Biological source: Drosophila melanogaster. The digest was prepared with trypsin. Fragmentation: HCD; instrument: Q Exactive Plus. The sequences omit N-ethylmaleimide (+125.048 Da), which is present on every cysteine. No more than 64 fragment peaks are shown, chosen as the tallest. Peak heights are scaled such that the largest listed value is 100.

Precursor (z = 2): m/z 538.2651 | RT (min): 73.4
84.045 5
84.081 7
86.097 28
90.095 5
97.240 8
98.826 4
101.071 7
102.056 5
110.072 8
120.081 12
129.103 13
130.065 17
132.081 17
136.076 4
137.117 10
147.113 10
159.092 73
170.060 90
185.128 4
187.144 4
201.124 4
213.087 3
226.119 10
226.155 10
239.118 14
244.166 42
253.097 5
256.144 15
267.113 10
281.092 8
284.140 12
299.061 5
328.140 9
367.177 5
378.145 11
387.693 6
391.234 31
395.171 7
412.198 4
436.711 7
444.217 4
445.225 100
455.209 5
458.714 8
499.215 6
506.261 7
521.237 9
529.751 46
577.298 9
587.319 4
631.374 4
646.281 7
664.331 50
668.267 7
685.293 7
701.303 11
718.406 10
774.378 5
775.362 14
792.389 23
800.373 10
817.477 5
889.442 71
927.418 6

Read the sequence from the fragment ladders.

The precursor has m/z 538.2651 and charge 2+, which gives a neutral mass of 1074.516 Da.

Here is the y series, read from the C-terminus and starting from water plus a proton (19.018):
y1 147.113: +128.095 = K
y2 244.166: +97.053 = P
y3 391.234: +147.068 = F
y4 506.261: +115.027 = D
y5 577.298: +71.037 = A
y6 664.331: +87.033 = S
y7 792.389: +128.058 = Q
y8 889.442: +97.053 = P
Remainder from the last y ion to MH+: 186.08 = W

With a proton (1.007) as the starting point, the b ladder from the N-terminus reads:
b2 284.140: +283.133 = a gap that fits P + W (order open)
b3 412.198: +128.058 = Q
b? 685.293: +273.095 = a gap that fits S + W (order open)
Final b -> MH+ less water: 372.22 = an unresolved gap

Match: WPQSADFPK, calculated mass 1074.513 Da.

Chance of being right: 99%
Assigned peaks: 147.113: y1; 244.166: y2; 391.234: y3; 506.261: y4; 577.298: y5; 664.331: y6; 792.389: y7; 889.442: y8; 445.225: y8++; 284.140: b2; 412.198: b3; 685.293: b6; 129.103: y1-H2O; 226.155: y2-H2O; 774.378: y7-H2O; 775.362: y7-NH3; 387.693: y7-H2O++; 436.711: y8-NH3++; 395.171: b3-NH3; 668.267: b6-NH3; 256.144: a2; 529.751: prec-NH3++; 226.119: int. PQ; 499.215: int. PQSAD; 646.281: int. PQSADF; 84.045: immonium Q-NH3; 84.081: immonium K-NH3; 101.071: immonium Q; 120.081: immonium F; 159.092: immonium W